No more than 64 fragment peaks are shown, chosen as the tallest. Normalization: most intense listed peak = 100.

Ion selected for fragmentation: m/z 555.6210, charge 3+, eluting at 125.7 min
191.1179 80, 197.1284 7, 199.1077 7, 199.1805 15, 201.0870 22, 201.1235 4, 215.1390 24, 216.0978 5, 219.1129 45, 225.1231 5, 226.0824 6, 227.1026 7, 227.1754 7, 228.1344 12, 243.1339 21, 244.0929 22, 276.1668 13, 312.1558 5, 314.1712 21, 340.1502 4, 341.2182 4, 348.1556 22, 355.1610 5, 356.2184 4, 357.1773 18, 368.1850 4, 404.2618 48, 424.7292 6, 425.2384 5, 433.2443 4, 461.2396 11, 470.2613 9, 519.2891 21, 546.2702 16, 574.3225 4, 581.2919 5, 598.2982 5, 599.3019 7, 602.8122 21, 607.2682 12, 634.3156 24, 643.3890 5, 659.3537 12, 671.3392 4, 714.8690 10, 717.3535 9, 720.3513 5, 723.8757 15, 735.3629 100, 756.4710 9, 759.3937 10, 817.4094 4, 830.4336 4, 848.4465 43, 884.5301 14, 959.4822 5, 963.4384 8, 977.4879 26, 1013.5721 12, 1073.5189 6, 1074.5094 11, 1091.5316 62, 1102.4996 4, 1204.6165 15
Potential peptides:
#1 FAELINEITDDTRK	confident, 99%
Chemical formula: C72H117N19O26 | Theoretical neutral mass: 1663.8417 Da | Precursor mass error: -0.3 ppm | Matched intensity: 86% | Species: Chlorobaculum tepidum | Precursor neutral mass: 1663.841 Da | Order not fixed by the main ion series: T12-K14
Annotated peaks:
191.1179 80 = a2, 197.1284 7 = int IT-H2O, 199.1077 7 = unknown, 199.1805 15 = int LI-CO, 201.0870 22 = int AE, 201.1235 4 = unknown, 215.1390 24 = int IT, 216.0978 5 = int NE-CO, 219.1129 45 = b2, 225.1231 5 = int EL-H2O, 226.0824 6 = int NE-H2O, 227.1026 7 = unknown, 227.1754 7 = int LI, 228.1344 12 = int IN, 243.1339 21 = int EL, 244.0929 22 = int NE, 276.1668 13 = unknown, 312.1558 5 = unknown, 314.1712 21 = int AEL, 340.1502 4 = unknown, 341.2182 4 = int LIN, 348.1556 22 = b3, 355.1610 5 = unknown, 356.2184 4 = int ELI, 357.1773 18 = int INE, 368.1850 4 = y6^2+, 404.2618 48 = y3, 424.7292 6 = y7^2+, 425.2384 5 = unknown, 433.2443 4 = a4, 461.2396 11 = b4, 470.2613 9 = int ELIN, 519.2891 21 = y4, 546.2702 16 = y9^2+, 574.3225 4 = b5, 581.2919 5 = unknown, 598.2982 5 = unknown, 599.3019 7 = unknown, 602.8122 21 = y10^2+, 607.2682 12 = unknown, 634.3156 24 = y5, 643.3890 5 = unknown, 659.3537 12 = y11^2+, 671.3392 4 = b6-NH3, 714.8690 10 = y12-H2O^2+, 717.3535 9 = y6-H2O, 720.3513 5 = unknown, 723.8757 15 = y12^2+, 735.3629 100 = y6, 756.4710 9 = unknown, 759.3937 10 = y13^2+, 817.4094 4 = b7, 830.4336 4 = y7-H2O, 848.4465 43 = y7, 884.5301 14 = unknown, 959.4822 5 = y8-H2O, 963.4384 8 = unknown, 977.4879 26 = y8, 1013.5721 12 = unknown, 1073.5189 6 = y9-H2O, 1074.5094 11 = y9-NH3, 1091.5316 62 = y9, 1102.4996 4 = unknown, 1204.6165 15 = y10

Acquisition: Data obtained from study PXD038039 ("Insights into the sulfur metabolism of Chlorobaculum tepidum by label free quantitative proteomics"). In terms of species, the sample is from Chlorobaculum tepidum TLS. The sample: material: whole cell lysate; time: 20 hours post incubation. The proteins underwent trypsin digestion. These are HCD spectra.